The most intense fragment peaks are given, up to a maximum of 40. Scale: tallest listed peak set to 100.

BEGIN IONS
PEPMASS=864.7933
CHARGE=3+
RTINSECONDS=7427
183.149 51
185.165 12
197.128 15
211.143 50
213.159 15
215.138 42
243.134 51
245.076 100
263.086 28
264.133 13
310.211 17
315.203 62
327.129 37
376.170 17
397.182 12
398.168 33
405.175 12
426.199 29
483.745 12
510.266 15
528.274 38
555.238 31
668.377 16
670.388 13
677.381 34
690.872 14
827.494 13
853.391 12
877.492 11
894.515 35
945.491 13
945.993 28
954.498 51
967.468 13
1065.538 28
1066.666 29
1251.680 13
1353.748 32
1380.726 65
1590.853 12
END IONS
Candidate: QSQALPLRPPPPAPVNDEPIVIED
Probability: 0.90
Mods: none | Theoretical neutral mass: 2591.3595 Da | Share of listed intensity explained: 72% | Bond coverage: 6 of 23 | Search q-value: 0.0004 | From protein: Metastasis-associated protein MTA1 (Mta1, Q8K4B0) | Taxon: Mus musculus | Neutral mass: 2591.358 Da | Residues the ladder does not order: Q1-L5, P6-R8, P9-A13, P14-E18, P19-V21, E23-D24
Fragment matches:
245.076 → y2-H2O
243.134 → IE internal
954.498 → b18++
183.149 → LP-CO internal
211.143 → LP internal
215.138 → IE-CO internal
528.274 → b5
327.129 → b3-NH3
894.515 → b8
677.381 → b13++
398.168 → b4-NH3
1353.748 → b13
555.238 → PVNDE internal
426.199 → PVND internal
945.993 → b18-NH3++
263.086 → y2
310.211 → PIV internal
376.170 → y3
668.377 → b13-H2O++
197.128 → PV internal
213.159 → IV internal
510.266 → b5-H2O
945.491 → b18-H2O++
397.182 → b4-H2O
185.165 → IV-CO internal
877.492 → b8-NH3

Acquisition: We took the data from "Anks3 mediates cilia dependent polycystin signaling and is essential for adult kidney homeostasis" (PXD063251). The sample comes from Mus musculus. The sample: strain: Pkd1 flox/flox; Pax8rtTA; TetOCre; material: primary kidney cell culture; extract: anti-Anks3 immunoprecipitate, 75 kDa gel band. For digestion, trypsin was used. Recorded on Q Exactive Plus.